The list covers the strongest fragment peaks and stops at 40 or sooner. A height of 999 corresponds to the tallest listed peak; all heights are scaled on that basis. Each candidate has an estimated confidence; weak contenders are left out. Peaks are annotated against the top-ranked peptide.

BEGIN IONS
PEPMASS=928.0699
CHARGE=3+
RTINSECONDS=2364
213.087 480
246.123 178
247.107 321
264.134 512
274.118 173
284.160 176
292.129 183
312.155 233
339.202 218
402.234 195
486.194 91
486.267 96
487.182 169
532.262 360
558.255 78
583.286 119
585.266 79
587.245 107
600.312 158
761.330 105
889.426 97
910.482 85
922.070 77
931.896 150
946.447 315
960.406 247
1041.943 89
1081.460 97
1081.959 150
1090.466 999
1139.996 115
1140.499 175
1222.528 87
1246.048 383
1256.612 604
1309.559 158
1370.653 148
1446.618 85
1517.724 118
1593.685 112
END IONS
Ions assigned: y4 532.26, y6 761.33, y10 1222.53, y11 1309.56, y12 1446.62, y13 1593.69, y16²⁺ 931.90, y17²⁺ 960.41, y18²⁺ 1041.94, y19²⁺ 1090.47, y20²⁺ 1140.00, y22²⁺ 1246.05, b2 292.13, y19-H2O²⁺ 1081.46, y19-NH3²⁺ 1081.96, b2-H2O 274.12, b4-H2O 486.19, b4-NH3 487.18, b5-H2O 585.27, a2 264.13, parent-H2O³⁺ 922.07, int(PD) 213.09, int(PDV) 312.16, int(PYGPGD) 587.25, y20²⁺ M+1 1140.50
Best hit: QYPDVPYGPGDFHSTC[Carbamidomethyl]SINDWGNR, 99%
Modifications: carbamidomethylation on C16
Chemical formula: C122H168N34O40S
Mass error: +0.0 ppm
Intensity explained: 65%
Bonds covered: 12 of 23
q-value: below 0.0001
Protein: Alpha-amylase (NEZAVI_LOCUS2997, A0A9P0EBX9)
Residues: 128-151
Species: Nezara viridula
Neutral mass: 2781.188 Da
Order not shown by the fragments: Q1-Y2, P3-D4, P9-D11, T15-I18, N19-D20, W21-R24

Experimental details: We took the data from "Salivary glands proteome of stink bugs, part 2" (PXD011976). Organism: Nezara viridula. Salivary glands from four mature females dissected, crushed and sonicated in extraction buffer; reduced, alkylated, cleaned up with a 2D Clean-Up Kit, digested in solution with trypsin; LC-MS/MS on Q Exactive Plus, positive ion mode. Sample conditions: material: salivary glands; sex and stage: mature female; extract: soluble protein extract, trypsin digest. Protease for the digest: trypsin. The data come from Q Exactive Plus.